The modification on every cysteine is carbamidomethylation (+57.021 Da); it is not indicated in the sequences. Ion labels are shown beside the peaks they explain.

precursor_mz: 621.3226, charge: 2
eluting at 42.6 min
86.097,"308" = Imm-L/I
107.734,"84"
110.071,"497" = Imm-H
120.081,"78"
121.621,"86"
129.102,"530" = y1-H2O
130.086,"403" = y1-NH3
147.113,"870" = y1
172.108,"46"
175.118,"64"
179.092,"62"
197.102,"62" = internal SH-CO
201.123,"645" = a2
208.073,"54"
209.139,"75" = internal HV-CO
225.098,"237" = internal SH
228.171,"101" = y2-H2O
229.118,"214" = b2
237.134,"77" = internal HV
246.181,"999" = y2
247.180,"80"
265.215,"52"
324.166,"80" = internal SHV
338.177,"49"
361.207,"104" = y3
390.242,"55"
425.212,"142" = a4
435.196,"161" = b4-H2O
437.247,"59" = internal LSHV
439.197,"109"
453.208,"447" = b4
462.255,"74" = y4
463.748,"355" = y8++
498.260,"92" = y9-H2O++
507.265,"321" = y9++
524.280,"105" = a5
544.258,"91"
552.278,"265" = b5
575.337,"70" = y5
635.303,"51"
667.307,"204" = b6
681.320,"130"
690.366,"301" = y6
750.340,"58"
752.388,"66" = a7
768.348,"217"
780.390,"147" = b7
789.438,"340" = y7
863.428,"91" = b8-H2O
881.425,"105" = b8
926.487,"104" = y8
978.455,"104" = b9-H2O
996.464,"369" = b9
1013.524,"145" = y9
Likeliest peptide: DLSHVDLTDVK (confident, 99%)
Calculated mass: 1240.6299 Da; Precursor mass error: +0.6 ppm; Matched intensity: 87%; Cleavages seen: 9 of 10; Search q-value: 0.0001; Organism: Aspergillus brasiliensis

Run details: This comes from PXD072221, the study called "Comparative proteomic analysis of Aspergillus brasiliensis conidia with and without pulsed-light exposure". Taxonomy: Aspergillus brasiliensis CBS 101740. Protein cleavage by trypsin. MS used: Q Exactive HF.